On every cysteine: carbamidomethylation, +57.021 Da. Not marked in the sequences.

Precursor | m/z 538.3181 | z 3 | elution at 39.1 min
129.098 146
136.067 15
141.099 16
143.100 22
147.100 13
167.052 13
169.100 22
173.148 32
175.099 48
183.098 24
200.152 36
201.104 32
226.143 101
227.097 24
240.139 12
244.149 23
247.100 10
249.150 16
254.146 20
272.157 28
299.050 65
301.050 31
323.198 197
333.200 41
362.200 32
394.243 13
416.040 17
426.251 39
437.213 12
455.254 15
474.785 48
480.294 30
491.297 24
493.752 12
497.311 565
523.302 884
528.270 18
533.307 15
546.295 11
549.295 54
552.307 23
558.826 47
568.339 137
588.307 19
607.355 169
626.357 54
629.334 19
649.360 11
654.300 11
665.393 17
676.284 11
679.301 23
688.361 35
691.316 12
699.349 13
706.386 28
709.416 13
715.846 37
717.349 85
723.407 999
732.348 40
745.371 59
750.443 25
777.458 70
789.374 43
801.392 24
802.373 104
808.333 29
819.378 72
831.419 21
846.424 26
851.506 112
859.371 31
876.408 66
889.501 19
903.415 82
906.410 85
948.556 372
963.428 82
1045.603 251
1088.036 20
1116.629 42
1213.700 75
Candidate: LSAKPAPPKPEPKPR (fair, 65%); alternatively LSAKPAPPKPEPRPK (speculative, 35%)
More than one sequence is compatible with the scan.
Measured neutral mass: 1611.932 Da
Identified fragments, assuming the first:
  254.15 b3-H2O
  272.16 b3
  333.20 b7++
  394.24 int KPAP
  426.25 y7++
  474.79 y8++
  480.29 y4-NH3
  491.30 int PAPPK
  497.31 b5
  523.30 y9++
  549.30 int PPKPE
  558.83 b11++
  568.34 b6
  607.36 b12++
  626.36 y5
  665.39 b7
  706.39 y6-NH3
  723.41 y6
  750.44 y14++
  851.51 y7
  948.56 y8
  1045.60 y9
  1116.63 b11
  1213.70 b12

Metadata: The biological source of the sample is Homo sapiens. The sample: material: skin tissue, formalin-fixed paraffin-embedded, laser-capture microdissected; clinical group: cutaneous squamous cell carcinoma tumor. The peptides come from proteins digested with trypsin. Recorded on LTQ Orbitrap.